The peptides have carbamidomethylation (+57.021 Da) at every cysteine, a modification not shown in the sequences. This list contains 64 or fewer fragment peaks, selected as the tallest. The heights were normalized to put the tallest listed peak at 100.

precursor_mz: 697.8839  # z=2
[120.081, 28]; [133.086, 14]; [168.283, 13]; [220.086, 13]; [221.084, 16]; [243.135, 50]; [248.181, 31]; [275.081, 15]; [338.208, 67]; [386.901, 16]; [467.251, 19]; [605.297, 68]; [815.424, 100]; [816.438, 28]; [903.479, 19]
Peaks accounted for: internal-LE at 243.14; b3 at 338.21; b4 at 467.25; y5 at 605.30; y7 at 815.42
Candidate: (pyro)-QLLELPLPETMK (90%)
Mods: cyclisation to pyroglutamate on the N-terminus; Formula: C64H107N13O19S; Calculated monoisotopic mass: 1393.7527 Da; Mass error: +0.4 ppm; Bonds covered: 4 of 11; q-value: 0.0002; Species: Trichoplusia ni; Measured neutral mass: 1393.753 Da; Residues the ladder does not order: Q1-L3, P6-L7, P8-K12

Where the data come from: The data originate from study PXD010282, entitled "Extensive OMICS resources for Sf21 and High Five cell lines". The study covers Spodoptera frugiperda and Trichoplusia ni. Sample conditions: strain: High Five; material: cells; extract: tryptic peptides, high pH reversed-phase prefractionated; method: MaxQuant Andromeda peak list, HCD FTMS. The digesting enzyme was trypsin. Charge deconvolution was applied to those fragments whose charge was readable.